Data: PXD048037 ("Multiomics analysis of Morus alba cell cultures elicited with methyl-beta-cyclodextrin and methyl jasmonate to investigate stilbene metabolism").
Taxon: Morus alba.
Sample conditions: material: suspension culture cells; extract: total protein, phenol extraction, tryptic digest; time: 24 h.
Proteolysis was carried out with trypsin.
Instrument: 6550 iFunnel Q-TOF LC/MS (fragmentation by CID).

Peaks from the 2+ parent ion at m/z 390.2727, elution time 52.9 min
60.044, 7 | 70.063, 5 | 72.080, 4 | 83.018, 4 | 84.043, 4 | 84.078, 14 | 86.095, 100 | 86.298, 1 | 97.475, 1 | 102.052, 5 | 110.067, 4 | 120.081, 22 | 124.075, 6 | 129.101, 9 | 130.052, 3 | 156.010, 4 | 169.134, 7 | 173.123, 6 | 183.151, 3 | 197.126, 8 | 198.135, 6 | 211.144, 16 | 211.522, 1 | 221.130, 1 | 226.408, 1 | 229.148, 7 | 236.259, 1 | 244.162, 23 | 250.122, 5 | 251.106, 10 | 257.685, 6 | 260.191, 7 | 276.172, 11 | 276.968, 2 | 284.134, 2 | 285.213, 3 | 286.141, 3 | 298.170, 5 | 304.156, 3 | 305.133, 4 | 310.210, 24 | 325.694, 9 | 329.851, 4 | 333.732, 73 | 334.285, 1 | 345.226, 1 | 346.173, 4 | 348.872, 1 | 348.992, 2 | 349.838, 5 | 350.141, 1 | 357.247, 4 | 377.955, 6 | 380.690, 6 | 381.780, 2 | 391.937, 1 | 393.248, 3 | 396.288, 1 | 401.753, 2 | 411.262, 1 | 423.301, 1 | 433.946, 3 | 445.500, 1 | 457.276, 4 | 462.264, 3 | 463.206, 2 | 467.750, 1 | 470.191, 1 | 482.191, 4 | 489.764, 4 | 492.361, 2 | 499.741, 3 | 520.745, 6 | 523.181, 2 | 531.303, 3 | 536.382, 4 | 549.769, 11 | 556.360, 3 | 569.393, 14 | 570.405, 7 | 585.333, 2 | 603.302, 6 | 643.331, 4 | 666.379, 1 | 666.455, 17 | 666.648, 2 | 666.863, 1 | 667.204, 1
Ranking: {"LPVIIPK": "70%"}
Measured neutral mass: 778.531 Da
Identified fragments: y2 at 244.162; y3 at 357.247; y5 at 569.393; y6 at 666.455; y6^2+ at 333.732; b2 at 211.144; b3 at 310.210; b4 at 423.301; b5 at 536.382; y1-H2O at 129.101; a2 at 183.151; internal PV-CO at 169.134; internal PV at 197.126; Imm-P at 70.063; Imm-V at 72.080; Imm-L/I at 86.095